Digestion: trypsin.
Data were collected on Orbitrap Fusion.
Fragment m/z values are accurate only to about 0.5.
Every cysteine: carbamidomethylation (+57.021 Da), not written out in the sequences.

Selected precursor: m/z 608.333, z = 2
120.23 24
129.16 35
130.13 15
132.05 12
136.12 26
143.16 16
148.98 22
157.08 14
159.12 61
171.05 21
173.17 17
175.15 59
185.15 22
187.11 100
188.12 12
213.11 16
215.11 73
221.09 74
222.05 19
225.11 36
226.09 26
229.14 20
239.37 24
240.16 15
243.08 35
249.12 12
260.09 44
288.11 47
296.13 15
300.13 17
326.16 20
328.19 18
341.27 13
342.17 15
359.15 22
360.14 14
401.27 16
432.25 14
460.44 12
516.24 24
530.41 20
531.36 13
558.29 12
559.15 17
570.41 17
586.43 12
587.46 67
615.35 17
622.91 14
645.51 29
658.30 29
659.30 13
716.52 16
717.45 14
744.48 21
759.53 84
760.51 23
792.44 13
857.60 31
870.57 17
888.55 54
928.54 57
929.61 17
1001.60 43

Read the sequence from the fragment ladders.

For the precursor at m/z 608.333 in charge state 2+, the neutral mass is 1214.651 Da.

Start at 19.018 (water plus a proton) and follow the y series from the C-terminus:
y1 175.15: +156.13 = R
y2 288.11: +112.96 = L/I
y3 401.27: +113.16 = L/I
y4 530.41: +129.14 = E
y5 587.46: +57.05 = G
y7 759.53: +172.07 = a gap that may be A + T, or D + G (this step gives no order)
y8 888.55: +129.02 = E
y9 1001.60: +113.05 = L/I
Subtract the last y ion from the whole peptide (MH+): 214.06 = a gap that may be D + V, or L/I + T (this step gives no order)

b series, N-terminal residue first, counted from a proton (1.007):
b2 215.11: +214.10 = a gap that may be D + V, or L/I + T (this step gives no order)
b3 328.19: +113.08 = L/I
b5 558.29: +230.10 = a gap that may be D + D, or E + T, or M + V (this step gives no order)
b ion 928.54: +370.25 = unidentified residues
Beyond the last b ion, up to the whole peptide (MH+, less water): 269.11 = a gap that may be L/I + R (this step gives no order)

Across the two ladders, b 558.29 to the complement of y 759.53: 101.15 = T
Across the two ladders, b 558.29 to the complement of y 587.46: 70.92 = A

So far the sequence reads (214.10 Da)LETAGELLR, with masses in place of the unread parts. Leu and Ile weigh the same, so both are written L.

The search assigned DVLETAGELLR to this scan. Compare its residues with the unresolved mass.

214.10 = DV (calculated 214.095)
Peptide mass: 1214.651 Da (calculated).

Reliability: 99%
Peak annotations: 157.08 [y1-18]; 175.15 [y1]; 187.11 [a2]; 215.11 [b2]; 288.11 [y2]; 300.13 [a3]; 328.19 [b3]; 401.27 [y3]; 530.41 [y4]; 558.29 [b5]; 587.46 [y5]; 658.30 [y6 or a7]; 759.53 [y7]; 760.51 [y7 isotope]; 888.55 [y8]; 928.54 [b9]; 929.61 [b9 isotope]; 1001.60 [y9]